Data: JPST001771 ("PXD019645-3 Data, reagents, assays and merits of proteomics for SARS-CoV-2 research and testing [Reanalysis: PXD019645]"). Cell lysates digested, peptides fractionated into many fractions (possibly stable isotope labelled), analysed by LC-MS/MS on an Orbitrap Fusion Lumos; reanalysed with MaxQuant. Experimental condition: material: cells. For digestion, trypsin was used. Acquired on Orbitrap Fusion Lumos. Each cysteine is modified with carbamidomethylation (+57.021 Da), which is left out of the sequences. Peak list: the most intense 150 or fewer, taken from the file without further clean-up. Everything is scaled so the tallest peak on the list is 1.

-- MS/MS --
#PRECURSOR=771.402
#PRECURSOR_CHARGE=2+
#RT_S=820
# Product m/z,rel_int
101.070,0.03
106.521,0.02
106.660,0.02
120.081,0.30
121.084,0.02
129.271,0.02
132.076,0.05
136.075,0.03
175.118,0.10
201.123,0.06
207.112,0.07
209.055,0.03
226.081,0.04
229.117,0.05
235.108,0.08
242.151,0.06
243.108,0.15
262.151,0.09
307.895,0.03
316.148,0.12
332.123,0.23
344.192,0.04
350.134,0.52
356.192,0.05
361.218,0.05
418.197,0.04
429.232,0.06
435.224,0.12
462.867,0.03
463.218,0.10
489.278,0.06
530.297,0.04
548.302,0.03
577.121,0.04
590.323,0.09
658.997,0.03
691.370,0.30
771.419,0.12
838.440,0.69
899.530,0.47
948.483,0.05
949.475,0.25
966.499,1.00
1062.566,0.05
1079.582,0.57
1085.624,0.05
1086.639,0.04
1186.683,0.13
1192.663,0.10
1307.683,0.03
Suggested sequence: FSDLLQFTTQVSR
Match probability: 99%
Not ruled out: n/a
Modifications: none
Molecular formula: C69H108N18O22
Calculated mass: 1540.7886 Da
Bond coverage: 11 of 12
Order not shown by the fragments: F1-S2
Fragment ions: 101.07 imm. Q; 120.08 imm. F; 121.08 imm. F iso1; 175.12 y1; 201.12 internal DL-CO; 207.11 a2; 229.12 internal DL; 235.11 b2; 242.15 internal LQ; 262.15 y2; 316.15 internal SDL; 332.12 b3-H2O; 344.19 y3-NH3; 350.13 b3; 361.22 y3; 429.23 internal SDLL; 435.22 a4; 463.22 b4; 489.28 y4; 590.32 y5; 691.37 y6; 838.44 y7; 948.48 y8-H2O; 949.48 y8-NH3; 966.50 y8; 1079.58 y9; 1192.66 y10; 1307.68 y11